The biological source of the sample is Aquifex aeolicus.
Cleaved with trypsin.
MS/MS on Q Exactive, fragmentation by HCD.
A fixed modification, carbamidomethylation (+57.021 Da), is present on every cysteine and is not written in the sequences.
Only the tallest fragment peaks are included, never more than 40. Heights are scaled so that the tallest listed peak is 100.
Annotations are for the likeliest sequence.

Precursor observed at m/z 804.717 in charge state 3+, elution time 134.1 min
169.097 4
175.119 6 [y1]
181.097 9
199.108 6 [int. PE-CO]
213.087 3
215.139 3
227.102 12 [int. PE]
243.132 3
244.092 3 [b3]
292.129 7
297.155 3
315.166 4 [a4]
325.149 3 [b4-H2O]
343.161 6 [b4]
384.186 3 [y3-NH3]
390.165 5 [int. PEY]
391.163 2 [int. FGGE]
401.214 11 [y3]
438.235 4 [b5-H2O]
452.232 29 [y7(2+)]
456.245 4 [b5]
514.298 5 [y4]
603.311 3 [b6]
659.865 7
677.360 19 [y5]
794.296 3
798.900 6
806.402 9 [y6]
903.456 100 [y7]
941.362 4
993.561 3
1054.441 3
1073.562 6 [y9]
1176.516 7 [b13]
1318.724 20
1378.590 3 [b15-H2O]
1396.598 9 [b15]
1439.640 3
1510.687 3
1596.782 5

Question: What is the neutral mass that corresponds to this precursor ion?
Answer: 2411.129 Da, which is the difference m/z − 1.00728 multiplied by 3.

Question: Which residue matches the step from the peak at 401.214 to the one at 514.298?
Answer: Spacing 113.084 -> leucine or isoleucine (L/I), residue mass 113.084.

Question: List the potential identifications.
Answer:
1. EGGVIFGGEESGGYGIPEYLPER (confidence 99%)

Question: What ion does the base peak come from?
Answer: The peak at m/z 903.456 belongs to y7, i.e. the last 7 residues (PEYLPER), charge 1+.

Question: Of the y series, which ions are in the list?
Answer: y1, y3, y4, y5, y6, y7 and y9.

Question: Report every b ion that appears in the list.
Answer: b3, b4, b5, b6, b13 and b15.